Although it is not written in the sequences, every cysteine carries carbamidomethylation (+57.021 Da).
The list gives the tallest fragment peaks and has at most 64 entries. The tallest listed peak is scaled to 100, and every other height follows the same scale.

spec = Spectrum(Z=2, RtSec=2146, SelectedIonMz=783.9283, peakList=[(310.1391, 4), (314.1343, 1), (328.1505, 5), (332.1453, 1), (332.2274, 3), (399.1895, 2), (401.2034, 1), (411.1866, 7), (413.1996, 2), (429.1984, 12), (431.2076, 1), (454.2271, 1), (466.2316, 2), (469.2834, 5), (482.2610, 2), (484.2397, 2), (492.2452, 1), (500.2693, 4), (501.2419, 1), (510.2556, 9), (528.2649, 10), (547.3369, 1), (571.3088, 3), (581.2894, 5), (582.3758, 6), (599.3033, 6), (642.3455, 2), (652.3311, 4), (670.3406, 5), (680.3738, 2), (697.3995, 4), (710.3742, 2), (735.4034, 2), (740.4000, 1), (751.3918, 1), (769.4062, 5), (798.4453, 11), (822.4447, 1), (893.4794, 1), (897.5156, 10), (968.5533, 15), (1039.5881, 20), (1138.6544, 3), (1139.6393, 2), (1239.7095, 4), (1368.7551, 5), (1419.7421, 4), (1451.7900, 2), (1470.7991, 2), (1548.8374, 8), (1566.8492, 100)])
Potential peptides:
1. PTETVAAVTDLHGKK (99%)
Modified residues: none
Elemental formula: C68H115N19O23
Theoretical neutral mass: 1565.8413 Da
Precursor mass error: +0.5 ppm
Share of listed intensity explained: 88%
Bond coverage: 12 of 14
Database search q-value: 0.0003
Precursor neutral mass: 1565.842 Da
Cleavage: one end was not made by the enzyme
Labelled peaks: y3+ at 332.23, y4+ at 469.28, y5+ at 582.38, y6+ at 697.40, y7+ at 798.45, y8+ at 897.52, y9+ at 968.55, y10+ at 1039.59, y11+ at 1138.65, y12+ at 1239.71, y13+ at 1368.76, y14++ at 735.40, b3+ at 328.15, b4+ at 429.20, b5+ at 528.26, b6+ at 599.30, b7+ at 670.34, b8+ at 769.41, y6-NH3+ at 680.37, y14-H2O+ at 1451.79, b3-H2O+ at 310.14, b4-H2O+ at 411.19, b5-H2O+ at 510.26, b6-H2O+ at 581.29, b7-H2O+ at 652.33, b8-H2O+ at 751.39, a4+ at 401.20, a5+ at 500.27, a6+ at 571.31, a7+ at 642.35, parent+ at 1566.85, int(TET-H2O) at 314.13, int(TET) at 332.15

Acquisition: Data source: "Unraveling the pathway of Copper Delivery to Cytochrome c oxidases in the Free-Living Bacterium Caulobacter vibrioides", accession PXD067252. Species of origin: Caulobacter vibrioides NA1000. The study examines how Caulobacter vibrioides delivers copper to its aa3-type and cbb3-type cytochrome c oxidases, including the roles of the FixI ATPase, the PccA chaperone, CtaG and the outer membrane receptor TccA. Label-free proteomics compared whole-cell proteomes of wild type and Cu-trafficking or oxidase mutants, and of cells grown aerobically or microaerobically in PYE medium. Proteolytic enzyme: trypsin. MS instrument: timsTOF Pro.